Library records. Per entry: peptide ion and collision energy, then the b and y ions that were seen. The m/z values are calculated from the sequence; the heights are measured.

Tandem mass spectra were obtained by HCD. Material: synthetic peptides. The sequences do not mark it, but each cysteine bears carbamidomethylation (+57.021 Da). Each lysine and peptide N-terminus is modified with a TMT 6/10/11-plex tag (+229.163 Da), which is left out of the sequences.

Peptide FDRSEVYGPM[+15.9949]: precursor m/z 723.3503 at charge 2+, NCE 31
1183.594 (rel. int. 0.25) b8
1126.573 (rel. int. 0.23) b7
963.510 (rel. int. 0.22) b6
954.435 (rel. int. 0.10) y8
864.441 (rel. int. 0.23) b5
648.367 (rel. int. 0.07) b3
640.827 (rel. int. 0.38) b9^2+
592.301 (rel. int. 0.59) b8^2+
582.259 (rel. int. 0.03) y5
563.790 (rel. int. 0.51) b7^2+
492.266 (rel. int. 0.40) b2
483.191 (rel. int. 0.23) y4
482.258 (rel. int. 0.21) b6^2+
432.724 (rel. int. 0.34) b5^2+
377.239 (rel. int. 0.09) b1
320.127 (rel. int. 0.76) y3
263.106 (rel. int. 1.00) y2
166.053 (rel. int. 0.11) y1

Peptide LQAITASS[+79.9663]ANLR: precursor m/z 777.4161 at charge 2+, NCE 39
827.519 (rel. int. 0.22) b6
756.482 (rel. int. 0.32) b5
655.434 (rel. int. 0.40) b4
542.350 (rel. int. 0.65) b3
473.283 (rel. int. 0.15) y4
471.313 (rel. int. 0.77) b2
402.246 (rel. int. 0.04) y3
343.254 (rel. int. 1.00) b1
288.203 (rel. int. 0.16) y2
175.119 (rel. int. 0.84) y1

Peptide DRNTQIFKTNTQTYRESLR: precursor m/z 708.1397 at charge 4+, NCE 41
1104.600 (rel. int. 0.05) b7
993.552 (rel. int. 0.04) y14^2+
937.010 (rel. int. 0.05) y13^2+
885.813 (rel. int. 0.27) b18^3+
863.476 (rel. int. 0.04) y12^2+
844.447 (rel. int. 0.09) b5
823.442 (rel. int. 0.05) y6
777.087 (rel. int. 0.09) y17^3+
731.433 (rel. int. 0.05) b8^2+
716.389 (rel. int. 0.04) b4
684.847 (rel. int. 0.05) y11^2+
660.379 (rel. int. 0.04) y5
636.023 (rel. int. 0.06) b12^3+
634.323 (rel. int. 0.04) y10^2+
625.009 (rel. int. 0.04) y13^3+
593.337 (rel. int. 0.03) b11^3+
577.302 (rel. int. 0.04) y9^2+
575.986 (rel. int. 0.04) y12^3+
559.654 (rel. int. 0.05) b10^3+
552.804 (rel. int. 0.05) b7^2+
526.778 (rel. int. 0.04) y8^2+
521.640 (rel. int. 0.03) b9^3+
504.278 (rel. int. 0.13) y4
501.298 (rel. int. 0.06) b2
479.269 (rel. int. 0.08) b6^2+
422.727 (rel. int. 0.19) b5^2+
412.225 (rel. int. 0.05) y6^2+
375.235 (rel. int. 0.24) y3
358.698 (rel. int. 0.04) b4^2+
345.197 (rel. int. 0.23) b1
330.693 (rel. int. 0.03) y5^2+
308.174 (rel. int. 0.05) b3^2+
288.203 (rel. int. 0.05) y2
251.153 (rel. int. 0.10) b2^2+
175.119 (rel. int. 1.00) y1

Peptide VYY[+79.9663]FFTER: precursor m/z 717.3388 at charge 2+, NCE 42
1105.439 (rel. int. 0.06) y7
1029.468 (rel. int. 0.04) b5
942.376 (rel. int. 0.02) y6
882.400 (rel. int. 0.16) b4
735.332 (rel. int. 0.31) b3
699.346 (rel. int. 0.06) y5
552.278 (rel. int. 0.07) y4
492.302 (rel. int. 0.44) b2
405.209 (rel. int. 0.13) y3
329.239 (rel. int. 0.54) b1
304.162 (rel. int. 0.20) y2
175.119 (rel. int. 1.00) y1

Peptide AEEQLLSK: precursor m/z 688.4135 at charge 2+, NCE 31
1075.620 (rel. int. 0.63) y7
1000.551 (rel. int. 0.40) b7
946.577 (rel. int. 0.61) y6
913.519 (rel. int. 0.91) b6
817.534 (rel. int. 0.55) y5
800.435 (rel. int. 0.95) b5
689.476 (rel. int. 0.52) y4
687.351 (rel. int. 0.71) b4
576.392 (rel. int. 0.62) y3
559.292 (rel. int. 0.61) b3
463.308 (rel. int. 1.00) y2
430.250 (rel. int. 0.72) b2
376.276 (rel. int. 0.43) y1
301.207 (rel. int. 0.41) b1

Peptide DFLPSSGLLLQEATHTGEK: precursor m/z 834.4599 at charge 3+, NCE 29
1701.926 (rel. int. 0.11) b14
1600.878 (rel. int. 0.11) b13
1529.841 (rel. int. 0.11) b12
1400.799 (rel. int. 0.11) b11
1342.716 (rel. int. 0.16) y10
1272.740 (rel. int. 0.37) b10
1229.632 (rel. int. 0.26) y9
1159.656 (rel. int. 0.63) b9
1101.574 (rel. int. 0.37) y8
1079.091 (rel. int. 0.05) y18^2+
1063.552 (rel. int. 0.16) b18^2+
1046.572 (rel. int. 0.79) b8
1005.557 (rel. int. 0.05) y17^2+
972.531 (rel. int. 0.42) y7
970.520 (rel. int. 0.26) b16^2+
949.015 (rel. int. 0.47) y16^2+
933.488 (rel. int. 0.63) b7
919.996 (rel. int. 0.16) b15^2+
901.494 (rel. int. 0.53) y6
876.466 (rel. int. 0.11) b6
813.457 (rel. int. 0.16) y13^2+
800.446 (rel. int. 0.68) y5
789.434 (rel. int. 0.11) b5
728.404 (rel. int. 0.11) y11^2+
671.862 (rel. int. 0.21) y10^2+
663.387 (rel. int. 1.00) y4
615.320 (rel. int. 0.11) y9^2+
605.350 (rel. int. 0.84) b3
562.340 (rel. int. 0.79) y3
551.291 (rel. int. 0.16) y8^2+
505.318 (rel. int. 0.05) y2
492.266 (rel. int. 0.26) b2
486.769 (rel. int. 0.21) y7^2+
451.251 (rel. int. 0.16) y6^2+
400.727 (rel. int. 0.42) y5^2+
376.276 (rel. int. 0.42) y1
345.197 (rel. int. 0.16) b1

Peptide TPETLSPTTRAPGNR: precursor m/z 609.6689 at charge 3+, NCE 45
1056.554 (rel. int. 0.07) y10
969.522 (rel. int. 0.08) y9
858.477 (rel. int. 0.28) b6
826.944 (rel. int. 0.09) b14^2+
771.445 (rel. int. 0.25) b5
769.922 (rel. int. 0.04) b13^2+
748.894 (rel. int. 0.76) y14^2+
700.368 (rel. int. 0.08) y13^2+
658.361 (rel. int. 0.99) b4
657.367 (rel. int. 0.14) b10^2+
635.847 (rel. int. 0.29) y12^2+
585.323 (rel. int. 0.09) y11^2+
557.313 (rel. int. 0.72) b3
528.781 (rel. int. 0.12) y10^2+
514.273 (rel. int. 0.53) y5
485.265 (rel. int. 0.19) y9^2+
443.236 (rel. int. 0.56) y4
386.215 (rel. int. 0.05) y7^2+
346.183 (rel. int. 0.05) y3
335.691 (rel. int. 0.02) y6^2+
331.218 (rel. int. 0.98) b1
289.162 (rel. int. 0.05) y2
257.640 (rel. int. 0.03) y5^2+
222.122 (rel. int. 0.05) y4^2+
175.119 (rel. int. 1.00) y1

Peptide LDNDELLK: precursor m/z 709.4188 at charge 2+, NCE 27
1042.562 (rel. int. 0.26) b7
960.556 (rel. int. 0.40) y6
846.513 (rel. int. 0.08) y5
816.394 (rel. int. 0.29) b5
731.486 (rel. int. 0.94) y4
687.351 (rel. int. 1.00) b4
602.444 (rel. int. 0.34) y3
572.324 (rel. int. 0.12) b3
489.360 (rel. int. 0.35) y2
458.281 (rel. int. 0.93) b2
376.276 (rel. int. 0.85) y1
343.254 (rel. int. 0.37) b1

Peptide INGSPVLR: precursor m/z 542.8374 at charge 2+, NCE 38
910.556 (rel. int. 0.25) b7
797.472 (rel. int. 0.72) b6
742.421 (rel. int. 0.56) y7
698.403 (rel. int. 0.02) b5
628.378 (rel. int. 0.13) y6
601.351 (rel. int. 0.86) b4
571.356 (rel. int. 0.07) y5
514.319 (rel. int. 0.14) b3
484.324 (rel. int. 0.09) y4
457.297 (rel. int. 0.12) b2
387.271 (rel. int. 0.05) y3
343.254 (rel. int. 0.28) b1
288.203 (rel. int. 0.11) y2
175.119 (rel. int. 1.00) y1

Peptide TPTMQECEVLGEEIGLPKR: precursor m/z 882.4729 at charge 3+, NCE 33
1340.810 (rel. int. 0.09) y10
1305.602 (rel. int. 0.06) b9
1236.150 (rel. int. 0.05) b18^2+
1227.726 (rel. int. 0.18) y9
1206.533 (rel. int. 0.12) b8
1170.704 (rel. int. 0.04) y8
1077.491 (rel. int. 0.04) b7
1041.662 (rel. int. 0.08) y7
993.530 (rel. int. 0.05) y15^2+
929.501 (rel. int. 0.06) y14^2+
917.460 (rel. int. 0.19) b6
912.619 (rel. int. 0.10) y6
864.979 (rel. int. 0.11) y13^2+
799.535 (rel. int. 0.27) y5
788.417 (rel. int. 0.18) b5
784.964 (rel. int. 0.04) y12^2+
742.514 (rel. int. 0.03) y4
720.443 (rel. int. 0.16) y11^2+
670.909 (rel. int. 0.14) y10^2+
660.359 (rel. int. 0.18) b4
629.430 (rel. int. 0.28) y3
614.367 (rel. int. 0.15) y9^2+
529.318 (rel. int. 0.16) b3
521.335 (rel. int. 0.19) y7^2+
456.813 (rel. int. 0.33) y6^2+
400.271 (rel. int. 0.06) y5^2+
371.760 (rel. int. 0.03) y4^2+
331.218 (rel. int. 1.00) b1
315.218 (rel. int. 0.16) y3^2+
175.119 (rel. int. 0.15) y1

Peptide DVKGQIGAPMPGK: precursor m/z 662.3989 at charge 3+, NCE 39
1227.746 (rel. int. 0.04) b8
1184.666 (rel. int. 0.01) y10
1156.709 (rel. int. 0.04) b7
1099.688 (rel. int. 0.02) b6
999.586 (rel. int. 0.03) y8
986.604 (rel. int. 0.04) b5
886.502 (rel. int. 0.08) y7
858.545 (rel. int. 0.01) b4
829.480 (rel. int. 0.04) y6
821.000 (rel. int. 0.03) y12^2+
801.523 (rel. int. 0.02) b3
771.466 (rel. int. 0.01) y11^2+
758.443 (rel. int. 0.26) y5
728.423 (rel. int. 0.06) b10^2+
662.903 (rel. int. 0.09) b9^2+
661.390 (rel. int. 0.11) y4
614.377 (rel. int. 0.49) b8^2+
578.858 (rel. int. 0.55) b7^2+
550.347 (rel. int. 0.17) b6^2+
530.350 (rel. int. 1.00) y3
493.805 (rel. int. 0.49) b5^2+
444.266 (rel. int. 0.04) b2
433.297 (rel. int. 0.12) y2
429.776 (rel. int. 0.06) b4^2+
401.265 (rel. int. 0.04) b3^2+
379.725 (rel. int. 0.01) y5^2+
376.276 (rel. int. 0.16) y1
345.197 (rel. int. 0.12) b1
331.199 (rel. int. 0.02) y4^2+
265.679 (rel. int. 0.17) y3^2+

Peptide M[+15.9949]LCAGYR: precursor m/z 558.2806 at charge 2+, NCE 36
941.442 (rel. int. 0.05) b6
778.379 (rel. int. 0.34) b5
739.356 (rel. int. 0.58) y6
721.357 (rel. int. 0.10) b4
650.320 (rel. int. 0.16) b3
626.271 (rel. int. 0.30) y5
490.290 (rel. int. 0.10) b2
466.241 (rel. int. 0.23) y4
395.204 (rel. int. 0.11) y3
377.206 (rel. int. 0.13) b1
338.182 (rel. int. 0.04) y2
175.119 (rel. int. 1.00) y1